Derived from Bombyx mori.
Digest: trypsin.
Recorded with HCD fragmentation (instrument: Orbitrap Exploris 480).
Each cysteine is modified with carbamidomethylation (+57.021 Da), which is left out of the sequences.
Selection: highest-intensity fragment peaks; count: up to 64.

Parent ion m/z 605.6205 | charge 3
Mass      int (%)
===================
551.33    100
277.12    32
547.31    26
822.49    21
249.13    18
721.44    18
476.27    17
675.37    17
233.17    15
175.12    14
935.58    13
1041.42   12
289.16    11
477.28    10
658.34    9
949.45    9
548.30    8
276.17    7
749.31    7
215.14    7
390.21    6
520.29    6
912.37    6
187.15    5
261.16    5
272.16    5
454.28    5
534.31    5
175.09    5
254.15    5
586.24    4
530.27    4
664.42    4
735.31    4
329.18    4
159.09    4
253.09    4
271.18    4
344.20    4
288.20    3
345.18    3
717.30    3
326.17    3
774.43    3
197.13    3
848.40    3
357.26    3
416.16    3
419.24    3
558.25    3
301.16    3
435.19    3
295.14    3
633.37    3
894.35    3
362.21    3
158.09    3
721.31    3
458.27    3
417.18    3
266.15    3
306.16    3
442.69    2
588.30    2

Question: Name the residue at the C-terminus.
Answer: Arginine, written R.

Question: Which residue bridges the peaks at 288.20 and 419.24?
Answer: The separation is 131.04, consistent with methionine (M) at residue mass 131.04.

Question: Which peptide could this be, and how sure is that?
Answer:
- FWDHYYEVQAGMLR - 99%

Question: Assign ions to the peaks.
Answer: 175.12 y1, 288.20 y2, 419.24 y3, 476.27 y4, 547.31 y5, 675.37 y6, 774.43 y7, 586.24 b4, 749.31 b5, 912.37 b6, 1041.42 b7, 158.09 y1-NH3, 271.18 y2-NH3, 658.34 y6-NH3, 306.16 a2, 558.25 a4, 721.31 a5, 416.16 internal-DHY, 159.09 W immonium